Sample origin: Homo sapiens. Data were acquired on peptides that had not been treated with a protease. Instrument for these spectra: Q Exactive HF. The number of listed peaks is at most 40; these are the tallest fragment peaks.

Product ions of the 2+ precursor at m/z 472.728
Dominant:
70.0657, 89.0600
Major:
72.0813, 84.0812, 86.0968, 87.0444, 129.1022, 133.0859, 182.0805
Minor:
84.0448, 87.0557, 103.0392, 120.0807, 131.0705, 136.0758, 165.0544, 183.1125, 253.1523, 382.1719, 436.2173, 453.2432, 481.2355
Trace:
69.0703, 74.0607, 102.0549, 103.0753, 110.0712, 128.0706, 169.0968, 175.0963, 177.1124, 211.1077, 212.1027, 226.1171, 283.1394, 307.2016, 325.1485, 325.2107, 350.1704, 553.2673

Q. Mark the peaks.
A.
m/z 182.0805: y1+
m/z 350.1704: y3+
m/z 211.1077: b2+
m/z 325.1485: b3+
m/z 382.1719: b4+
m/z 481.2355: b5+
m/z 84.0448: a1+
m/z 183.1125: a2+
m/z 453.2432: a5+
m/z 283.1394: int(NPA)
m/z 70.0657: imm. P
m/z 72.0813: imm. V
m/z 87.0557: imm. N
m/z 136.0758: imm. Y

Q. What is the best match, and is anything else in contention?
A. [Gln->pyro-Glu]-QVNGVNPAY 99%

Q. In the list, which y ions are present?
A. y1 and y3.

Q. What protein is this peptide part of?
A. Protein C-ets-1 (ETS1, P14921), residues 141 to 149.